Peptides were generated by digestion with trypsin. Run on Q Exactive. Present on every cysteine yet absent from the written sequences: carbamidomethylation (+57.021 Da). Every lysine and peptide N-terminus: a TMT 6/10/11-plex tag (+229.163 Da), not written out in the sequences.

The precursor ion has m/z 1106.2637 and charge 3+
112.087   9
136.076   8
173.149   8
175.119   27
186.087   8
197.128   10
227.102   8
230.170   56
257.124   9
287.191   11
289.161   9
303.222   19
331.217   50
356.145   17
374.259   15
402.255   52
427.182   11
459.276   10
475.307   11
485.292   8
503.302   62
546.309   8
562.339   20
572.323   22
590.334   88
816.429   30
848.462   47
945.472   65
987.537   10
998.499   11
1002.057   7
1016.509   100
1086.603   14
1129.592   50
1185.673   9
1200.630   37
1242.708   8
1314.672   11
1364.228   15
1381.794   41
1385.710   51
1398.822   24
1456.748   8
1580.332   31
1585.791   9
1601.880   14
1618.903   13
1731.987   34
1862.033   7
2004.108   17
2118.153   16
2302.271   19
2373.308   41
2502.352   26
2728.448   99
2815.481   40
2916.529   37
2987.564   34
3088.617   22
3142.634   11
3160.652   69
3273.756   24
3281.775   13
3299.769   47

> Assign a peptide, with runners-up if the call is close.
TATSPEEALANAAEIGYPVVVRPSYVLGGR [secure, 99%]

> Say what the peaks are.
b8 = 1016.509 | b4 = 590.334 | b7 = 945.472 | b3 = 503.302 | tag ion = 230.170 | b2 = 402.255 | b12 = 1385.710 | b1 = 331.217 | b9 = 1129.592 | y8 = 848.462 | y13-NH3 = 1381.794 | b10 = 1200.630 | y16 = 1731.987 | b6 = 816.429 | y1 = 175.119 | y13 = 1398.822 | b4-H2O = 572.323 | a4 = 562.339 | a1 = 303.222 | internal PEE = 356.145 | y26++ = 1364.228 | a2 = 374.259 | y10-NH3 = 1086.603 | y15-NH3 = 1601.880 | y15 = 1618.903 | internal PEEA = 427.182 | a3 = 475.307 | b8-H2O = 998.499 | b11 = 1314.672 | b29 = 3142.634 | y9-NH3 = 987.537 | internal PV = 197.128 | y11-NH3 = 1185.673 | Imm-R-NH3 = 112.087 | internal ANA = 257.124 | b14 = 1585.791 | y3 = 289.161 | b3-H2O = 485.292 | internal PE = 227.102 | Imm-Y = 136.076 | internal AN = 186.087 | b13 = 1456.748 | y19++ = 1002.057